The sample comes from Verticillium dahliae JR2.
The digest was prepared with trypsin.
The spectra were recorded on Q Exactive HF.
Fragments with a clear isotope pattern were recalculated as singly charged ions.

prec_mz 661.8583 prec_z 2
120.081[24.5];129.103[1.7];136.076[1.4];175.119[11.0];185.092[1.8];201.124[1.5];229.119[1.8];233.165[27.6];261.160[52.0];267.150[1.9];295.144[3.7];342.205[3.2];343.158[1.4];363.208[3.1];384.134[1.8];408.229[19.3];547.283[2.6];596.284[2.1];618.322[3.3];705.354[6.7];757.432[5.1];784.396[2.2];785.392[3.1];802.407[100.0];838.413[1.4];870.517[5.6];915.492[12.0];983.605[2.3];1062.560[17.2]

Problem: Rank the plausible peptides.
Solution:
#1 LFFLPSASVADR (0.99)

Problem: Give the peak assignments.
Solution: 802.407 y8+, 261.160 b2+, 233.165 a2+, 120.081 immonium F, 408.229 b3+, 1062.560 y10+, 915.492 y9+, 175.119 y1+, 705.354 y7+, 295.144 int(FF), 618.322 y6+, 547.283 y5+, 784.396 y8-H2O+, 267.150 int(FF-CO), 185.092 int(PS)

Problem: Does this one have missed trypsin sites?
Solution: It has none.

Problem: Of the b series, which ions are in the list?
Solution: b2 and b3.

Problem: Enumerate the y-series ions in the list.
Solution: y1, y5, y6, y7, y8, y9 and y10.